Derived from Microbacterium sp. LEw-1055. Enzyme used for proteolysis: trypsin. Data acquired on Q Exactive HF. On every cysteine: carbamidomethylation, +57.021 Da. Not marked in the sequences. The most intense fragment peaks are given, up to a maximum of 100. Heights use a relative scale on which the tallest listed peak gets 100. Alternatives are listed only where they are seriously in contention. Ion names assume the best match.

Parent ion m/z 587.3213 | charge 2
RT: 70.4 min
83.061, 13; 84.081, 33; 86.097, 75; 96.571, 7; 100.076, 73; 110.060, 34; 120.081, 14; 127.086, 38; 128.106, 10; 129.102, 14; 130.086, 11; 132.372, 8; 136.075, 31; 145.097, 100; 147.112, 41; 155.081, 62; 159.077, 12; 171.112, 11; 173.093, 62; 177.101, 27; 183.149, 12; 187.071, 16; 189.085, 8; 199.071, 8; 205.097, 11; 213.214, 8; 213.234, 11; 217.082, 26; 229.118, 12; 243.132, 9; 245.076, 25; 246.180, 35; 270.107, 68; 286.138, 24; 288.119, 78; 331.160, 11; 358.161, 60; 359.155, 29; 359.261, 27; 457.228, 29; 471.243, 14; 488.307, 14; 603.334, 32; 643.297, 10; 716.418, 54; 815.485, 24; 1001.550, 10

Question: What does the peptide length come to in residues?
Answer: A total of 11 residues.

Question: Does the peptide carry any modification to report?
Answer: The answer is no.

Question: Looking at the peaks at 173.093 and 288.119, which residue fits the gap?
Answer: Delta = 115.026; match: aspartate (D) (residue mass 115.027).

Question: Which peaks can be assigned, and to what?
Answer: immonium K-NH3 (84.081); immonium L/I (86.097); y1-H2O (129.102); y1-NH3 (130.086); a2 (145.097); y1 (147.112); b2-H2O (155.081); internal DA-CO (159.077); internal AV (171.112); b2 (173.093); internal DA (187.071); internal TD-CO (189.085); internal TD-H2O (199.071); internal TD (217.082); internal ID (229.118); internal EL (243.132); internal DE (245.076); y2 (246.180); b3-H2O (270.107); internal DAV (286.138); b3 (288.119); a4 (331.160); internal IDE (358.161); b4 (359.155); y3 (359.261); internal VIDE (457.228); internal IDEL (471.243); y4 (488.307); y5 (603.334); y6 (716.418); y7 (815.485); y9 (1001.550)

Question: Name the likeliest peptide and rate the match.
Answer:
#1 ATDAVIDELVK 0.99

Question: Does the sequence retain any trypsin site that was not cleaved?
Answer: None.

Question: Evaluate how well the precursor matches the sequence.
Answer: The computed m/z is 587.3217; the error is therefore -0.7 ppm.

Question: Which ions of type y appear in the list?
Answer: y1, y2, y3, y4, y5, y6, y7 and y9.

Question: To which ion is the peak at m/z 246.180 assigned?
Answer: The peak at m/z 246.180 is y2: the last 2 residues (VK), charge 1+.